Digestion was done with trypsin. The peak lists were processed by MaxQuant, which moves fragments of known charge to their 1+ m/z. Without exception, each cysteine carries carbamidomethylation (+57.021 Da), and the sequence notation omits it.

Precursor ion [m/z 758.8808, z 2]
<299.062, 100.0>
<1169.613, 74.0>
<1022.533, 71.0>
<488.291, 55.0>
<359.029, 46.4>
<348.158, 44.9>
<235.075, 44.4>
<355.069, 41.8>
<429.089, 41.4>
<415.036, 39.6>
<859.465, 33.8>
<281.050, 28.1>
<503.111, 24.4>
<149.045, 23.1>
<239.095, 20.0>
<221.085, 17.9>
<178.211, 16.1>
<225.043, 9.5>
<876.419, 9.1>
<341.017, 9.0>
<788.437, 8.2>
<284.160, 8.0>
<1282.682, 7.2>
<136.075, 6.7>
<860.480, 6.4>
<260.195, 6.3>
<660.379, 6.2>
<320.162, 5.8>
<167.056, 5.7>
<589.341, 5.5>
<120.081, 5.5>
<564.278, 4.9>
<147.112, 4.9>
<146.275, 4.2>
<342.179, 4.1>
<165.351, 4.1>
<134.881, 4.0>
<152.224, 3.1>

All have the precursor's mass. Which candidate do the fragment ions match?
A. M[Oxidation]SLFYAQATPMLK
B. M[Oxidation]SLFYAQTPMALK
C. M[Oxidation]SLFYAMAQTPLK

M[Oxidation]SLFYAQATPMLK, option A.

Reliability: high
Fragment ions:
immonium F	120.081
immonium Y	136.075
y1+	147.112
b2+	235.075
y2+	260.195
b3-CH4SO+	284.160
a3+	320.162
b3+	348.158
y4+	488.291
y5+	589.341
y6+	660.379
y7+	788.437
y8+	859.465
y9+	1022.533
y10+	1169.613
y11+	1282.682